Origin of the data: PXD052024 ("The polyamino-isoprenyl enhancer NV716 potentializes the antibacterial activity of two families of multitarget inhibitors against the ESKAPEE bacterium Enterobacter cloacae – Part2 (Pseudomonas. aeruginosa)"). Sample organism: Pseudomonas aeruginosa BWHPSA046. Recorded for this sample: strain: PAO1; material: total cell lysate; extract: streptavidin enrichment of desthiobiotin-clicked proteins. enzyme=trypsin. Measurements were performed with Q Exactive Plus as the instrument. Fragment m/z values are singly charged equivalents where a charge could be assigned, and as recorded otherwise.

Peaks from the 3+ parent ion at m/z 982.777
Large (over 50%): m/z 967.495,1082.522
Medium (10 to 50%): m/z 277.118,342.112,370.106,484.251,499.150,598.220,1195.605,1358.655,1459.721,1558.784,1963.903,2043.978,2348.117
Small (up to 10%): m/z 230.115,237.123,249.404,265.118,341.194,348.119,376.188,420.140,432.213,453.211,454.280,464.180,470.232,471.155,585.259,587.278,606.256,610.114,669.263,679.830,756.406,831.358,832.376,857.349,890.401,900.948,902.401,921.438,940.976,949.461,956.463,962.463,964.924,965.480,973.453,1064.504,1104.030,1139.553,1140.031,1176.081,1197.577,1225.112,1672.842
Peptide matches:
* C(+47.98)AFEVAAYDQGANVTYIDPNSSQIGHK, strong
Modified residues: trioxidation on C1
Molecular formula: C126H188N34O46S
Calculated monoisotopic mass: 2945.3138 Da
Share of listed intensity explained: 80%
Cleavages seen: 17 of 26
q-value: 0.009
Observed mass: 2945.309 Da
Order taken from the database: C1-F3, D9-Q10, G11-A12, P19-N20, S21-Q23, G25-K27
Peaks accounted for: 237.12 int TY-CO; 265.12 int TY; 277.12 int FE; 341.19 y(3); 342.11 a(3); 370.11 b(3); 376.19 int FEV; 454.28 y(4); 464.18 int YDQG; 471.16 a(4); 484.25 y(9)(2+); 499.15 b(4); 598.22 b(5); 669.26 b(6); 679.83 y(12)(2+); 756.41 y(7); 900.95 y(17)(2+); 956.46 y(18)-NH3(2+); 967.50 y(9); 1064.50 y(10)-H2O; 1082.52 y(10); 1104.03 y(20)(2+); 1139.55 y(21)(2+); 1195.61 y(11); 1358.66 y(12); 1459.72 y(13); 1558.78 y(14); 1672.84 y(15); 2043.98 y(19)